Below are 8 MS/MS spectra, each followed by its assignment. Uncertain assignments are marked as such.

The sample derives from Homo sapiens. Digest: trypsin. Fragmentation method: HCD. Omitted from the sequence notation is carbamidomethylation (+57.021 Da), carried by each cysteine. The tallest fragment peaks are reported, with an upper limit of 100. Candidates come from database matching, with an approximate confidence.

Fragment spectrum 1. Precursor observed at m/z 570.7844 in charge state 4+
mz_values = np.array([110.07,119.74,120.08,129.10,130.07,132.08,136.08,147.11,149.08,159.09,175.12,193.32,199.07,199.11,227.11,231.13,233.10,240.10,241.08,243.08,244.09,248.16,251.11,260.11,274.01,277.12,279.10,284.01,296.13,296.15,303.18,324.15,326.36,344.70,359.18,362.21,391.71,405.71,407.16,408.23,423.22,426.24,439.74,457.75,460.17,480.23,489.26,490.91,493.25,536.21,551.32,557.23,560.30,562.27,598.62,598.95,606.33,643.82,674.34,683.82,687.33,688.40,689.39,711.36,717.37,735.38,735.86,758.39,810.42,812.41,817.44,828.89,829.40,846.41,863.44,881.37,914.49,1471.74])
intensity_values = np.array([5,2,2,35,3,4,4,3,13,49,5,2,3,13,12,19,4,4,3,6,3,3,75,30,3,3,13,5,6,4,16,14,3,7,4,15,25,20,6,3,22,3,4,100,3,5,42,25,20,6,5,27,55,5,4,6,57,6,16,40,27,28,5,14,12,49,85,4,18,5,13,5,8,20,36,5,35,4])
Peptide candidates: {"MQVKHWPSEQDPEKAWGAR": "99%"}
Intensity explained: 62%
Bond coverage: 15 of 18
Neutral mass: 2279.108 Da
Explained peaks: 110.07 -> immonium H, 159.09 -> immonium W, 175.12 -> y1, 199.11 -> internal PE-CO, 227.11 -> internal PE, 243.08 -> b2-NH3, 244.09 -> internal QD, 260.11 -> b2, 296.15 -> internal HW-CO, 303.18 -> y3, 324.15 -> internal HW, 344.70 -> y6^2, 359.18 -> b3, 405.71 -> b6^2, 426.24 -> internal PEKA, 457.75 -> y8^2, 460.17 -> internal SEQD, 489.26 -> y4, 490.91 -> y13^3, 551.32 -> internal VKHW, 557.23 -> internal PSEQD, 560.30 -> y5, 562.27 -> b9^2, 598.62 -> y15^3, 598.95 -> y15^3 M+1, 606.33 -> b5-H2O, 643.82 -> y11^2, 674.34 -> y17^3, 683.82 -> b11^2, 687.33 -> y12^2, 688.40 -> y6, 735.86 -> y13^2, 810.42 -> b6, 817.44 -> y7, 828.89 -> y14^2, 914.49 -> y8

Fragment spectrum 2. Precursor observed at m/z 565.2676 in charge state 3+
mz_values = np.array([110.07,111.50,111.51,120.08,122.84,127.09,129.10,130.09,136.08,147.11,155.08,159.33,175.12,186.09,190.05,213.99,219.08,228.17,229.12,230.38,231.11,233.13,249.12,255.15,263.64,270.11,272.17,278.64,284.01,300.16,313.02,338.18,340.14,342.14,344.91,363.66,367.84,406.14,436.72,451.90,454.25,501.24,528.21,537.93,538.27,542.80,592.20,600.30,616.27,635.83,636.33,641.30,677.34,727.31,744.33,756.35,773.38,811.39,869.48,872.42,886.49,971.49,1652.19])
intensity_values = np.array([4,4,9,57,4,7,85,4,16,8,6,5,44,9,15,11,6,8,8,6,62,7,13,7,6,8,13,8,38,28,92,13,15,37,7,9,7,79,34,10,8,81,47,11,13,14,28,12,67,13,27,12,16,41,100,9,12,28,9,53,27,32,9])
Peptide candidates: {"EFM[+15.9949]ADLVKQDYYR": "99%"}
Intensity explained: 51%
Bond coverage: 10 of 12
Neutral mass: 1692.781 Da
Explained peaks: 120.08 -> immonium F, 136.08 -> immonium Y, 175.12 -> y1, 219.08 -> internal M[+15.9949]A, 228.17 -> internal VK, 229.12 -> internal DL, 249.12 -> a2, 300.16 -> internal ADL, 338.18 -> y2, 363.66 -> y5-H2O^2, 406.14 -> b3-H2O, 436.72 -> y6^2, 501.24 -> y3, 542.80 -> y8^2, 592.20 -> b5-H2O, 600.30 -> y9^2, 616.27 -> y4, 635.83 -> y10^2, 727.31 -> y5-NH3, 744.33 -> y5, 872.42 -> y6, 971.49 -> y7

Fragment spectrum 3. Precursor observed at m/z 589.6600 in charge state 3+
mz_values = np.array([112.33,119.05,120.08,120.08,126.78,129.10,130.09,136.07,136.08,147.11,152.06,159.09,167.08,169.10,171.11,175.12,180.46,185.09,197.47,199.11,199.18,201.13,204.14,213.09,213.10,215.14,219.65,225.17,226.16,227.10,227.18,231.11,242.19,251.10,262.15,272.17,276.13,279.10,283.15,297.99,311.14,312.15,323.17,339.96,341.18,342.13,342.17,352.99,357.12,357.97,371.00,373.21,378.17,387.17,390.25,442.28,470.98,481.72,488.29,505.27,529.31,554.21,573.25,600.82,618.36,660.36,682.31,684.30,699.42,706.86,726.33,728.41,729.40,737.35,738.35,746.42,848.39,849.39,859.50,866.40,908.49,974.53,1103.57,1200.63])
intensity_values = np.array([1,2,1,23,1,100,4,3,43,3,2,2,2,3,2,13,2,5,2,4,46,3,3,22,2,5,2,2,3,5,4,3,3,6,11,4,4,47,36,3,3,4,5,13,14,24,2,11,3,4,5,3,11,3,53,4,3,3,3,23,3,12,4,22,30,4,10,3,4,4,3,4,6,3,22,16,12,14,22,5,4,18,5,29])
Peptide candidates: {"IIKPDPEDLQLDKSR": "99%"}
Intensity explained: 40%
Bond coverage: 12 of 14
Neutral mass: 1765.958 Da
Explained peaks: 175.12 -> y1, 199.18 -> a2, 227.18 -> b2, 262.15 -> y2, 341.18 -> internal KPD, 342.13 -> internal DPE, 390.25 -> y3, 505.27 -> y4, 554.21 -> internal PDPED, 600.82 -> y10^2, 618.36 -> y5, 706.86 -> y12^2, 728.41 -> y6-H2O, 729.40 -> y6-NH3, 746.42 -> y6, 859.50 -> y7, 974.53 -> y8, 1103.57 -> y9, 1200.63 -> y10

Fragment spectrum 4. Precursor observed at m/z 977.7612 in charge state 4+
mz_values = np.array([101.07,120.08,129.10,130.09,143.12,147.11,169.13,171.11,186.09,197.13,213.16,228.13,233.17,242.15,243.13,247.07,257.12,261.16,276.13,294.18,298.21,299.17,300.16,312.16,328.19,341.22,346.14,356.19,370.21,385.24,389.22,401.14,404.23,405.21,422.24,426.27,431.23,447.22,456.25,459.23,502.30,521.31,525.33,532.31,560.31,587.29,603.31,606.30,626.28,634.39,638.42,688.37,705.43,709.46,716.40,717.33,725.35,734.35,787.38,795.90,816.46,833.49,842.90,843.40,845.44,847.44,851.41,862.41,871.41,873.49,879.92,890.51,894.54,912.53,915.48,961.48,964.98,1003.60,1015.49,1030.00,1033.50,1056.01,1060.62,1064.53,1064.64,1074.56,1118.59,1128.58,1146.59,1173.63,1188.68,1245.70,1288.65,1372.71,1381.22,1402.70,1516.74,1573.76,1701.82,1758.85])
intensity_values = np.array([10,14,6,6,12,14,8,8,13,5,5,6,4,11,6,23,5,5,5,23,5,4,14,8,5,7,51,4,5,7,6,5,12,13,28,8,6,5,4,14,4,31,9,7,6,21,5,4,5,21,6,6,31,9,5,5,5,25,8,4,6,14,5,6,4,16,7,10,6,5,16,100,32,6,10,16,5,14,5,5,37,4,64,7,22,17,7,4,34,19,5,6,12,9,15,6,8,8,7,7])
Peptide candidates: {"MDVLQFLEGIPVDENAVHVLVDNNGQGLGQALVQFK picked at isotope +1": "85%"}
Intensity explained: 72%
Bond coverage: 20 of 35
Neutral mass: 3907.016 Da (M+1 peak)
Explained peaks: 101.07 -> immonium Q, 120.08 -> immonium F, 129.10 -> y1-H2O, 130.09 -> y1-NH3, 143.12 -> internal GI-CO, 147.11 -> y1, 169.13 -> internal PV-CO, 171.11 -> internal GI, 186.09 -> internal NA, 197.13 -> internal PV, 213.16 -> internal VL, 228.13 -> internal VQ, 242.15 -> internal LQ, 243.13 -> internal LE, 247.07 -> b2, 257.12 -> internal GQA, 261.16 -> y4^2, 276.13 -> internal QF, 294.18 -> y2, 299.17 -> internal QGL, 300.16 -> internal LEG, 312.16 -> internal PVD, 328.19 -> internal DVL, 341.22 -> internal VLQ, 346.14 -> b3, 356.19 -> internal GQGL, 370.21 -> internal LGQA, 389.22 -> internal LQF, 401.14 -> internal DNNG, 404.23 -> y3-H2O, 405.21 -> y3-NH3, 422.24 -> y3, 431.23 -> a4, 447.22 -> internal FLEG, 456.25 -> internal DVLQ, 459.23 -> b4, 502.30 -> y9^2, 521.31 -> y4, 587.29 -> b5, 626.28 -> internal PVDENA, 634.39 -> y5, 705.43 -> y6, 717.33 -> b6-NH3, 734.35 -> b6, 816.46 -> y7-NH3, 833.49 -> y7, 847.44 -> b7, 873.49 -> y8-NH3, 890.51 -> y8, 1003.60 -> y9, 1015.49 -> b9-H2O, 1033.50 -> b9, 1060.62 -> y10, 1118.59 -> a10, 1128.58 -> b10-H2O, 1146.59 -> b10, 1188.68 -> y11, 1245.70 -> y12, 1372.71 -> y26-NH3^2, 1381.22 -> y26^2

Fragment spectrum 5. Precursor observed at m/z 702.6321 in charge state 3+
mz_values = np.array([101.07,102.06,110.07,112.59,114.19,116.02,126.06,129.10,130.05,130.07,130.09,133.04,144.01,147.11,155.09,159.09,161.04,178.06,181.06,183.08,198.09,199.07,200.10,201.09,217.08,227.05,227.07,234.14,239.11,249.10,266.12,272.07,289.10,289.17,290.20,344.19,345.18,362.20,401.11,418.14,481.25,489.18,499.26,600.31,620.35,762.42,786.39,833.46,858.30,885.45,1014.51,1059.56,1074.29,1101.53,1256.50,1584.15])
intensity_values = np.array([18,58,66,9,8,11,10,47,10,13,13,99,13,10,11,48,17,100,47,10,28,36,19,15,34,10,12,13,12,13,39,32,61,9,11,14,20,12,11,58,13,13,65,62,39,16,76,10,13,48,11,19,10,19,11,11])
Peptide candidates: {"CQEAQN[+0.9840]GSESEVWTHQSK": "90%", "CQEAQ[+0.9840]NGSESEVWTHQSK": "5%"}
Same sequence; the site is what is uncertain.
Intensity explained: 70%
Bond coverage: 12 of 17
Neutral mass: 2104.874 Da
Explained peaks (first sequence): 101.07 -> immonium Q, 102.06 -> immonium E, 110.07 -> immonium H, 129.10 -> y1-H2O, 130.09 -> y1-NH3, 133.04 -> a1, 147.11 -> y1, 159.09 -> immonium W, 183.08 -> internal EA-H2O, 199.07 -> internal SE-H2O, 200.10 -> internal AQ, 201.09 -> internal EA, 217.08 -> internal SE, 234.14 -> y2, 239.11 -> internal TH, 266.12 -> internal HQ, 272.07 -> b2-NH3, 289.10 -> b2, 344.19 -> y3-H2O, 345.18 -> y3-NH3, 362.20 -> y3, 401.11 -> b3-NH3, 418.14 -> b3, 481.25 -> y4-H2O, 489.18 -> b4, 499.26 -> y4, 600.31 -> y5, 786.39 -> y6, 858.30 -> b8-H2O, 885.45 -> y7, 1014.51 -> y8, 1101.53 -> y9

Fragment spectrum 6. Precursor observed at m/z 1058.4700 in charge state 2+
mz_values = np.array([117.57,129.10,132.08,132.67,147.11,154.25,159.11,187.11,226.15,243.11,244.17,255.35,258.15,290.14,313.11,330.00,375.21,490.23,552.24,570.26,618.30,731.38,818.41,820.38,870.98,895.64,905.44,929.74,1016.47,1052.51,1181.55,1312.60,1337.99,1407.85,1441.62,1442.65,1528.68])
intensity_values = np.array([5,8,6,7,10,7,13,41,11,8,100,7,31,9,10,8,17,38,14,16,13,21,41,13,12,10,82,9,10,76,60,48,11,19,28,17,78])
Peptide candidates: {"SVASN[+0.9840]QSEMEFSSLQDMPK": "50%", "SVASNQSEMEFSSLQDMPK picked at isotope +1": "30%", "SVASNQ[+0.9840]SEMEFSSLQDMPK": "20%"}
Neutral mass: 2114.925 Da
Explained peaks (first sequence): 129.10 -> y1-H2O, 147.11 -> y1, 159.11 -> a2, 187.11 -> b2, 226.15 -> y2-H2O, 244.17 -> y2, 258.15 -> b3, 375.21 -> y3, 490.23 -> y4, 570.26 -> b6-H2O, 618.30 -> y5, 731.38 -> y6, 818.41 -> y7, 905.44 -> y8, 1052.51 -> y9, 1181.55 -> y10, 1312.60 -> y11, 1441.62 -> y12, 1528.68 -> y13

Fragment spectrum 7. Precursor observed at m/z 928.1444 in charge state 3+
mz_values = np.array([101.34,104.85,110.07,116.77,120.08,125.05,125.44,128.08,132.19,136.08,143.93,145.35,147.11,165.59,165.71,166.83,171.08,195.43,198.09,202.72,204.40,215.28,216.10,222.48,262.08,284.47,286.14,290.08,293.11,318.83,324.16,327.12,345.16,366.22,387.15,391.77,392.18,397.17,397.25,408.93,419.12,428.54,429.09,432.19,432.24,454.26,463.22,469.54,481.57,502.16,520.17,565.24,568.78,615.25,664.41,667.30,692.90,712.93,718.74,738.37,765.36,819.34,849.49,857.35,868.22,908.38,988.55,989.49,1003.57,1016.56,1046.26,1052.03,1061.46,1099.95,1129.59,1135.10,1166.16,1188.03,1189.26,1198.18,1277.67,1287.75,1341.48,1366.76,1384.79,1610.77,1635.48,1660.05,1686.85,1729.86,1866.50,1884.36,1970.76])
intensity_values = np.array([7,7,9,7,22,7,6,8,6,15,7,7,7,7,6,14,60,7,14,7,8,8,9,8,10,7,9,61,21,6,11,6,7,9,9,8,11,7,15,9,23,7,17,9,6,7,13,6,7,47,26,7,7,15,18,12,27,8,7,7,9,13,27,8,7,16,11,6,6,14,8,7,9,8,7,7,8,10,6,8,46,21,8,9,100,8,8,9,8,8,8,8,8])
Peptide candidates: {"[+43.0058]-DMETIGFAVYEVPPELVGQPAVHLK": "90%"}
Intensity explained: 44%
Bond coverage: 10 of 24
Neutral mass: 2781.411 Da
Explained peaks: 110.07 -> immonium H, 120.08 -> immonium F, 136.08 -> immonium Y, 147.11 -> y1, 262.08 -> a2, 290.08 -> b2, 293.11 -> internal YE, 324.16 -> internal PPE, 392.18 -> internal VYE, 397.25 -> y3, 419.12 -> b3, 463.22 -> internal AVYE, 502.16 -> b4-H2O, 520.17 -> b4, 615.25 -> b5-H2O, 664.41 -> y6, 692.90 -> y13^2, 819.34 -> b7-H2O, 849.49 -> y8, 908.38 -> b8, 1287.75 -> y12, 1384.79 -> y13

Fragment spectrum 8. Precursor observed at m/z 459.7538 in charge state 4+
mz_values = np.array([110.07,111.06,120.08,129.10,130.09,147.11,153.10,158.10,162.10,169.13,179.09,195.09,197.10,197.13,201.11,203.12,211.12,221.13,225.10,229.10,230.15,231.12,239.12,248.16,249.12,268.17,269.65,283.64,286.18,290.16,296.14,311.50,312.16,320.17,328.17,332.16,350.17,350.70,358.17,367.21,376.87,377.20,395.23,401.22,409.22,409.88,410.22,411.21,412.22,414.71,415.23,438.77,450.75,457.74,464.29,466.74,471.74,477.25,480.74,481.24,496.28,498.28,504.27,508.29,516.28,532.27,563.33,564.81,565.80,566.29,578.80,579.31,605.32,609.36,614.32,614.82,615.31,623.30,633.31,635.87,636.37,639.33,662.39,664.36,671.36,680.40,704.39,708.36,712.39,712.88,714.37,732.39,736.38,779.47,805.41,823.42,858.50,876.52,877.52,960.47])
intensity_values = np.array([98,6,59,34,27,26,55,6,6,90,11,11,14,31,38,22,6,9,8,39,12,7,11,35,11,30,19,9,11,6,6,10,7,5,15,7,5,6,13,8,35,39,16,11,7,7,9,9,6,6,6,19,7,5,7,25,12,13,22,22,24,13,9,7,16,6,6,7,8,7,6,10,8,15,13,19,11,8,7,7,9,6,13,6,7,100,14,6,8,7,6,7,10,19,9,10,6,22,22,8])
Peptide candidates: {"PMVTHGLSHPVALTFTK": "99%"}
Intensity explained: 71%
Bond coverage: 15 of 16
Neutral mass: 1834.986 Da
Explained peaks: 110.07 -> immonium H, 120.08 -> immonium F, 129.10 -> y1-H2O, 130.09 -> y1-NH3, 147.11 -> y1, 169.13 -> internal PV-CO, 195.09 -> internal HG, 197.10 -> internal SH-CO, 197.13 -> internal PV, 201.11 -> a2, 203.12 -> internal MV-CO, 211.12 -> internal TH-CO, 221.13 -> internal TF-CO, 225.10 -> internal SH, 229.10 -> b2, 230.15 -> y2-H2O, 231.12 -> internal MV, 239.12 -> internal TH, 248.16 -> y2, 249.12 -> internal TF, 268.17 -> internal PVA, 283.64 -> b5^2, 286.18 -> internal ALT, 296.14 -> internal THG, 312.16 -> b6^2, 328.17 -> b3, 332.16 -> internal MVT, 350.17 -> internal TFT, 395.23 -> y3, 409.22 -> internal THGL, 409.88 -> b12^3, 410.22 -> b12^3 M+1, 411.21 -> b4-H2O, 412.22 -> b8^2, 438.77 -> y8^2, 471.74 -> b9-H2O^2, 480.74 -> b9^2, 481.24 -> b9^2 M+1, 496.28 -> y4, 578.80 -> b11^2, 605.32 -> b12-H2O^2, 609.36 -> y5, 614.32 -> b12^2, 614.82 -> b12^2 M+1, 623.30 -> b6, 635.87 -> y12^2, 636.37 -> y12^2 M+1, 662.39 -> y6-H2O, 680.40 -> y6, 704.39 -> y13^2, 736.38 -> b7, 779.47 -> y7, 805.41 -> b8-H2O, 823.42 -> b8, 876.52 -> y8, 877.52 -> y8 M+1, 960.47 -> b9